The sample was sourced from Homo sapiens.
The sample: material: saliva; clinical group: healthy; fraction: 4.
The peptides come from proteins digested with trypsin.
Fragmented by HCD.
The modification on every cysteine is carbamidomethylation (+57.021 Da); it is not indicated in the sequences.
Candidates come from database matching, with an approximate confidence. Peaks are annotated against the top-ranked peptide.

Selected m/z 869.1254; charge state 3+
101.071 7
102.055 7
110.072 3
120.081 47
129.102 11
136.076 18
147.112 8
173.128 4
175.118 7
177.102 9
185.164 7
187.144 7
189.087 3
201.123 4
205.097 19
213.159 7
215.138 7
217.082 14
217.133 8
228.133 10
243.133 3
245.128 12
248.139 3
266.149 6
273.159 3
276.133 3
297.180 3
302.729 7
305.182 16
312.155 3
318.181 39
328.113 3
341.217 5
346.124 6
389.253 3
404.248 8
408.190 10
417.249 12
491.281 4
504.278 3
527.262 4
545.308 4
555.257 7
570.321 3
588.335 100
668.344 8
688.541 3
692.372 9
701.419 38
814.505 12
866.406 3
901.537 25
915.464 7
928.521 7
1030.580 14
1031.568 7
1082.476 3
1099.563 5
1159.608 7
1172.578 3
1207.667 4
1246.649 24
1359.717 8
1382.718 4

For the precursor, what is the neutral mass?
By the relation M = (m/z − 1.00728) × 3, M is 2604.354 Da.

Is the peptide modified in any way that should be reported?
No, none.

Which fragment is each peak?
- 147.112: y1+
- 305.182: y3+
- 404.248: y4+
- 491.281: y5+
- 588.335: y6+
- 701.419: y7+
- 814.505: y8+
- 901.537: y9+
- 1030.580: y10+
- 1159.608: y11+
- 205.097: b2+
- 318.181: b3+
- 417.249: b4+
- 545.308: b5+
- 692.372: b6+
- 1099.563: b9+
- 1359.717: b11+
- 129.102: y1-H2O+
- 570.321: y6-H2O+
- 177.102: a2+
- 389.253: a4+
- 173.128: int LS-CO
- 185.164: int LV-CO
- 189.087: int SE-CO
- 201.123: int LS
- 213.159: int LV
- 217.082: int SE
- 217.133: int FP-CO
- 228.133: int VQ
- 245.128: int FP
- 248.139: int QF-CO
- 276.133: int QF
- 328.113: int SEE-H2O
- 341.217: int LVQ
- 346.124: int SEE
- 408.190: int PFY
- 555.257: int FPFY
- 668.344: int PFYFL
- 101.071: imm. Q
- 102.055: imm. E
- 120.081: imm. F
- 136.076: imm. Y

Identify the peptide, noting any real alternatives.
GFLVQFPFYFLSEESLLPSVGTK
Assignment confidence: 99%
Other contenders: n/a

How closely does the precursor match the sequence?
Referenced to the computed m/z of 869.1245, the error is +1.1 ppm.

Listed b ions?
b2, b3, b4, b5, b6, b9 and b11.

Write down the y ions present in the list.
y1, y3, y4, y5, y6, y7, y8, y9, y10 and y11.